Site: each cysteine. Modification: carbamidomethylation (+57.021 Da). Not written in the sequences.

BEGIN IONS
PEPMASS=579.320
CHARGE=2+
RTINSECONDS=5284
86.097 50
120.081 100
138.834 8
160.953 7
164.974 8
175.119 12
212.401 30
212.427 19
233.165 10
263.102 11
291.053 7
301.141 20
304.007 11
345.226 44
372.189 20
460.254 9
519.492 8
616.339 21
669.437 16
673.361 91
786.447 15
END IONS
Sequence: (pyro)-QIFLGGVDK(ac)R
Reliability: secure, 99%
Modified residues: cyclisation to pyroglutamate on the N-terminus and acetylation on K9
Monoisotopic mass: 1156.6241 Da
Matched intensity: 70%
Bonds covered: 6 of 9
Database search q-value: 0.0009
From protein: ADP/ATP translocase 2 (Slc25a5, P51881)
Location: 97-106
Observed mass: 1156.625 Da
Peak assignments: 175.12 (y1), 345.23 (y2), 460.25 (y3), 616.34 (y5), 673.36 (y6), 786.45 (y7), 372.19 (b3), 86.10 (imm. L/I), 120.08 (imm. F)

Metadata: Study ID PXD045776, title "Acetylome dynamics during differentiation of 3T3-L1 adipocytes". This one is from Mus musculus. Sample details: strain: 3T3-L1; material: differentiating adipocyte cells; extract: acetyl-lysine peptide immunoaffinity enrichment. The enzyme used for digestion was trypsin. For these measurements the instrument was Q Exactive HF.